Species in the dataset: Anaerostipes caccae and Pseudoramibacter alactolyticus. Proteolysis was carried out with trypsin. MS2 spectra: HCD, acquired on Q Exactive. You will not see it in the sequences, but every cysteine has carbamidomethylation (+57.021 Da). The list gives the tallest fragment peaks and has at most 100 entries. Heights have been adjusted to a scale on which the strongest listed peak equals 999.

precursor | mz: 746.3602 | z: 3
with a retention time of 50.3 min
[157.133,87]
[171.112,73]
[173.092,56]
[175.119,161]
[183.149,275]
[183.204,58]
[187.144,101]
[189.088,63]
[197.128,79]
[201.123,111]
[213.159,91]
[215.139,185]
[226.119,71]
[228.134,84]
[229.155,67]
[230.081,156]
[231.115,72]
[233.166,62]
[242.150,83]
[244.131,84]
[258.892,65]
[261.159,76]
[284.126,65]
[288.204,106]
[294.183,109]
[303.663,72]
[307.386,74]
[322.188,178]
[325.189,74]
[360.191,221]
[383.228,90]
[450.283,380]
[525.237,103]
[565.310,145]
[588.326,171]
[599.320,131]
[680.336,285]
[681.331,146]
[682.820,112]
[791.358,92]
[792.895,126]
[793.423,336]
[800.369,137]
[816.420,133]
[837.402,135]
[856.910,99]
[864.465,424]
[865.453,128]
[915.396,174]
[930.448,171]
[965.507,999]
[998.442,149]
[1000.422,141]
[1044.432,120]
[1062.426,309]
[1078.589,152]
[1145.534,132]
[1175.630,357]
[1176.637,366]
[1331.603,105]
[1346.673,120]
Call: LTYM[Oxidation]QFDM[Oxidation]PLTAIDDFRK
Confidence: 0.99
Chemical formula: C100H153N23O31S2
Share of listed intensity explained: 59%
Bond coverage: 14 of 17
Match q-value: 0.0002
Protein: GroES-like protein (ANACAC_00867, B0MBE0)
Location: 375-392
Protein's organism: Anaerostipes caccae
Precursor neutral mass: 2236.059 Da
Order taken from the database: L1-T2, F16-K18
Fragment matches:
450.283	y3
565.310	y4
680.336	y5
793.423	y6
864.465	y7
965.507	y8
1078.589	y9
1175.630	y10
588.326	y10²⁺
792.895	y13²⁺
856.910	y14²⁺
930.448	y15²⁺
215.139	b2
525.237	b4
800.369	b6
915.396	b7
1062.426	b8
197.128	b2-H2O
360.191	b3-H2O
1044.432	b8-H2O
187.144	a2
173.092	int TA
383.228	int PLTA
1176.637	y10 13C